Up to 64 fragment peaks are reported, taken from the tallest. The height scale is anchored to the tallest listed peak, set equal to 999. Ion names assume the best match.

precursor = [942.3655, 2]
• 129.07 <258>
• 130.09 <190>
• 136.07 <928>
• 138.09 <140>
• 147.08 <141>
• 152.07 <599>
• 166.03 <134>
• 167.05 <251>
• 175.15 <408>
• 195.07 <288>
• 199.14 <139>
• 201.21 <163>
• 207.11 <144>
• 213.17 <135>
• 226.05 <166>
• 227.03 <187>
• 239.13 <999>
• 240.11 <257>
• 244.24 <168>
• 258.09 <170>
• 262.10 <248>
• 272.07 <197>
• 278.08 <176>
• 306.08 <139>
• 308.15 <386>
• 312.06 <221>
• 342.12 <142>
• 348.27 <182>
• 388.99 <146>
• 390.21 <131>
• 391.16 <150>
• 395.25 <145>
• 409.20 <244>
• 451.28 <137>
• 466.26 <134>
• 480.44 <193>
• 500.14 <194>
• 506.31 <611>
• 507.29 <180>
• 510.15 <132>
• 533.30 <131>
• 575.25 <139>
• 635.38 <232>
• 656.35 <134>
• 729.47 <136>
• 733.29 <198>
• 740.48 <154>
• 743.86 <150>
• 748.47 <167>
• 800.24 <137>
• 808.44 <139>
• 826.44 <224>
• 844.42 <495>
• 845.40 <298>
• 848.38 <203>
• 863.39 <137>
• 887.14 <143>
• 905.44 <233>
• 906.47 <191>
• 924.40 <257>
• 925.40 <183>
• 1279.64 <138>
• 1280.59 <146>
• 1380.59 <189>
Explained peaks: y1 at 175.15, y2 at 262.10, y4 at 506.31, b2 at 239.13, y5-H3PO4 at 575.25, y8-H3PO4 at 848.38, y9-H3PO4 at 905.44, y13-H3PO4 at 1279.64, y14-H3PO4 at 1380.59, b3-H3PO4 at 308.15, b8-H2O at 863.39, y3 or b4-H3PO4 at 409.20
Candidate peptides:
#1 THS(ph)TSSSIGSGES(ph)PFSR 0.75
#2 THST(ph)SSSIGSGES(ph)PFSR 0.05
#3 T(ph)HSTSSSIGSGES(ph)PFSR 0.05
Localization is not certain.
Species: Mus musculus | Precursor neutral mass: 1882.716 Da

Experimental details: Species sampled: Mus musculus. MS instrument: Orbitrap Fusion Lumos. Fragment masses are of low resolution, good to about 0.5 m/z.